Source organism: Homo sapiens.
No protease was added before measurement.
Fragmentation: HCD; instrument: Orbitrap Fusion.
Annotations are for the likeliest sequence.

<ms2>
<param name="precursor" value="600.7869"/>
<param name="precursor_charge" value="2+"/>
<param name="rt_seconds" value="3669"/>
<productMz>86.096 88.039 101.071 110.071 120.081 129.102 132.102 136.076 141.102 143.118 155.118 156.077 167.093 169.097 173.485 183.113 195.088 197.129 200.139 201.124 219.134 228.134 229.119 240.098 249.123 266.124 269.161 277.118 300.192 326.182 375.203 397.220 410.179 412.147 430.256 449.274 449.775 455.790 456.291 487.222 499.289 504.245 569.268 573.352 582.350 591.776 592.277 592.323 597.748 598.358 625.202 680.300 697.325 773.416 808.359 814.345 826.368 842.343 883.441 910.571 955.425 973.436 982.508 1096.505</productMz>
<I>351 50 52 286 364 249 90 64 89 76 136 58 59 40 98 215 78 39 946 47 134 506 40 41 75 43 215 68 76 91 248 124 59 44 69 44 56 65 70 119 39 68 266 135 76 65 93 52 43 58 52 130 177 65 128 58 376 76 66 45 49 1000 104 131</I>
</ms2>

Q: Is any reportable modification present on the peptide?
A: Negative.

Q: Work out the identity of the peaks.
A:
132.102	y1 +L
269.161	y2 +H
326.182	y3 +G
397.220	y4 +A
569.268	y6 +GD
697.325	y7 +Q
826.368	y8 +E
973.436	y9 +F
487.222	y9++
228.134	b2 +NL
375.203	b3 +F
504.245	b4 +E
680.300	y7-NH3
808.359	y8-H2O
955.425	y9-H2O
200.139	a2
591.776	parent-H2O++
592.277	parent-NH3++
167.093	internal-GH-CO
195.088	internal-GH
249.123	internal-FE-CO
266.124	internal-AGH
277.118	internal-FE
86.096	imm L/I
88.039	imm D
101.071	imm Q
110.071	imm H
120.081	imm F

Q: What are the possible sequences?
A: NLFEQGDAGHL (confident, 99%)

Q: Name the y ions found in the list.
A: y1, y2, y3, y4, y6, y7, y8 and y9.

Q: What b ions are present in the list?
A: b2, b3 and b4.

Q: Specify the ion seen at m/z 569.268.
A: What appears at m/z 569.268 is y6, namely the last 6 residues (GDAGHL), charge 1+.

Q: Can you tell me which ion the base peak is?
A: Assignment for m/z 973.436: y9, i.e. the last 9 residues (FEQGDAGHL), charge 1+.